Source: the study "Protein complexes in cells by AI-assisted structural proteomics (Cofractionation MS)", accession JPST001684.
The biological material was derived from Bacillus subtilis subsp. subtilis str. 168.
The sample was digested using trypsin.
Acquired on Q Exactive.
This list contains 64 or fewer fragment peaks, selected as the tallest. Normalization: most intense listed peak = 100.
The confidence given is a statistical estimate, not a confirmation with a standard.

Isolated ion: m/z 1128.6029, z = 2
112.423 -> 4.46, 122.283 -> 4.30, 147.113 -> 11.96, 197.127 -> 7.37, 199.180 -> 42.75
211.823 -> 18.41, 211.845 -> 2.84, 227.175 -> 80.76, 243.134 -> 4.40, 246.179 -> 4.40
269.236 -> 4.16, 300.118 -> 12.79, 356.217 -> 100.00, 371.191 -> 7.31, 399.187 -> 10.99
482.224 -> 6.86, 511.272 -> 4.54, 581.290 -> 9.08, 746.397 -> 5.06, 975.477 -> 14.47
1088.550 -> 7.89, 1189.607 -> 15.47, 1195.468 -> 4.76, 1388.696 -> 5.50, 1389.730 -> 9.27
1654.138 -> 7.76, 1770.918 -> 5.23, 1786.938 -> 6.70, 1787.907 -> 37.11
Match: LLEIPSDVTVTLNDN(+0.98)NTVAVK (confidence 0.45); alternatively LLEIPSDVTVTLNDNN(+0.98)TVAVK (confidence 0.40); alternatively LLEIPSDVTVTLN(+0.98)DNNTVAVK (confidence 0.10)
Too few site-determining ions to place the modification firmly.
Protein match: Large ribosomal subunit protein uL6 (rplF, P46898); Position in protein: 8-28; Taxon: Bacillus subtilis
Fragment assignments (first sequence):
147.11 y1
199.18 a2
227.18 b2
243.13 internal LE
246.18 y2
300.12 internal PSD
356.22 b3
399.19 internal PSDV
746.40 y7
975.48 y9
1088.55 y10
1189.61 y11
1389.73 y13
1787.91 y17